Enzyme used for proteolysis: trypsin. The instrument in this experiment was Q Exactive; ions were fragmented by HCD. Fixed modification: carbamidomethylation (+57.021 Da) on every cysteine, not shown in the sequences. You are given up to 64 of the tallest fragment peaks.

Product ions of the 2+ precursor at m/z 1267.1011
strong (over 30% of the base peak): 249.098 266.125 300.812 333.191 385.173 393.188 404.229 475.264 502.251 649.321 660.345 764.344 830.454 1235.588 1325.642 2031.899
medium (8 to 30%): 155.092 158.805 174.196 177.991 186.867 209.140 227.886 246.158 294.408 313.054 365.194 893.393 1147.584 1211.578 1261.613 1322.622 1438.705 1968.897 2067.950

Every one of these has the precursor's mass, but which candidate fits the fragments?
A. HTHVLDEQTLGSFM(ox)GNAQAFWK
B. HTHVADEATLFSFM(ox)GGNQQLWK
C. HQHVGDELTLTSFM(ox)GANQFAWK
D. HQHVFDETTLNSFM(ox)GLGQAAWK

The answer is D. Matched b and y ions: 1 for A, 1 for B, 4 for C and 14 for D.

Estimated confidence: high
Annotated peaks:
ion	m/z
b_2-NH3	249.098
b_2	266.125
y_2	333.191
int QHV	365.194
b_3-H2O	385.173
y_3	404.229
y_4	475.264
b_4	502.251
b_5	649.321
y_6	660.345
b_6	764.344
y_8	830.454
b_7	893.393
y_11-CH4SO	1147.584
y_11	1211.578
b_11	1322.622
y_12	1325.642
y_13	1438.705